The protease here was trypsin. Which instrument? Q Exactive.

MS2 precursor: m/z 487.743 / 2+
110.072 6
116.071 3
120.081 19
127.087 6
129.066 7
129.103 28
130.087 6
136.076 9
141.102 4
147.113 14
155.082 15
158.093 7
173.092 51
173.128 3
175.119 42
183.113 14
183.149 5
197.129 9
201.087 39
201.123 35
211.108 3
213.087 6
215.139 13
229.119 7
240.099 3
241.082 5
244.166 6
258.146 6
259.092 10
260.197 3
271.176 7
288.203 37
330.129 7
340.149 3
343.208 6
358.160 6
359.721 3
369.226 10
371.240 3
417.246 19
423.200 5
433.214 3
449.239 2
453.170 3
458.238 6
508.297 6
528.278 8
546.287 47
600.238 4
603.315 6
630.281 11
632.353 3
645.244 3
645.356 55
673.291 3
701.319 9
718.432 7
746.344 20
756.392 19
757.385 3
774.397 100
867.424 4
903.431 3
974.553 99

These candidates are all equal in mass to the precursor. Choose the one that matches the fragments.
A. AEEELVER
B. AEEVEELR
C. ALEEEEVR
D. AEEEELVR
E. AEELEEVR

(B)

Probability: 99%
Peak labels: y6 774.397, y5 645.356, a2 173.092, y4 546.287, y1 175.119, b2 201.087, y2 288.203, internal EV-CO 201.123, y3 417.246, y6-H2O 756.392, internal EE 259.092, y4-H2O 528.278, b3 330.129, y1-NH3 158.093, internal EV 229.119, y2-NH3 271.176, internal EEV 358.160, internal EE-H2O 241.082, internal EEV-H2O 340.149, internal EV-H2O 211.108